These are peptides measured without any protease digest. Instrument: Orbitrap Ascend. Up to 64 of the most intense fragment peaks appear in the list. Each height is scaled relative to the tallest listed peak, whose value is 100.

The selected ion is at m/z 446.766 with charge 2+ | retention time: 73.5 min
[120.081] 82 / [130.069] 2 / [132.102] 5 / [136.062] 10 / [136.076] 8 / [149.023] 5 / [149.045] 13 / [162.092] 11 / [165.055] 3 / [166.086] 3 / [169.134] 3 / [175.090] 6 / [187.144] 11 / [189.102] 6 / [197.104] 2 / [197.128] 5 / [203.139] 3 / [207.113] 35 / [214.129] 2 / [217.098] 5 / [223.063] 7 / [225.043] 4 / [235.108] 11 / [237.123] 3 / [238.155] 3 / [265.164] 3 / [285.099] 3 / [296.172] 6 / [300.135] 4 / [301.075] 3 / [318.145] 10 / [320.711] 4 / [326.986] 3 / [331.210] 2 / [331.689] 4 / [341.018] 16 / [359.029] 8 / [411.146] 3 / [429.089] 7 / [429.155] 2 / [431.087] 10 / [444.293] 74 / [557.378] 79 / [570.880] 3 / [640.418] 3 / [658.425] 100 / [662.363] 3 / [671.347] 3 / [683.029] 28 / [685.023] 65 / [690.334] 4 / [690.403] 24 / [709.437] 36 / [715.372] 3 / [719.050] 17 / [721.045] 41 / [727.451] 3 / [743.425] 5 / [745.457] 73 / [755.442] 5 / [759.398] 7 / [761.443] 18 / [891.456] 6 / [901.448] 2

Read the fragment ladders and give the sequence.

Precursor m/z 446.766 at 2+ works out to 891.517 Da neutral mass.

Reading the y ions from the C-terminus, with water plus a proton (19.018) as the start:
y1 132.102: +113.084 = L/I
y? 444.293: +312.191 = a gap consistent with R + R
y? 557.378: +113.085 = L/I
y? 658.425: +101.047 = T
y? 745.457: +87.032 = S
The gap from the last y ion to the whole peptide (MH+) is 147.07, which corresponds to F

We read the b series from the N-terminus, starting from a proton (1.007):
b2 235.108: +234.101 = a mass that would fit A + Y, or F + S, or H + P
b? 662.363: +427.255 = an open gap
Difference between MH+ less water and the last b ion: 212.15 = a mass that would fit L/I + V

From b 662.363, y 444.293 and the neutral mass: 213.12 = a mass that would fit G + R, or N + V
From b 662.363, y 132.102 and the neutral mass: 99.07 = V

Combined: FSTL[213.12 Da]VL. These steps give only the mass of each gap. Any L could be I.

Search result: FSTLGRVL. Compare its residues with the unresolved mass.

Gap 213.12 -> GR (213.123)
Peptide mass: 891.518 Da (calculated).

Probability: 0.99
Fragment ions: 120.081: immonium F, 132.102: y(1), 207.113: a(2), 214.129: GR internal, 217.098: b(2)-H2O, 235.108: b(2), 318.145: b(3)-H2O, 320.711: y(6)-H2O^2+, 331.689: b(6)^2+, 444.293: y(4), 557.378: y(5), 640.418: y(6)-H2O, 658.425: y(6), 662.363: b(6), 727.451: y(7)-H2O, 743.425: b(7)-H2O, 745.457: y(7)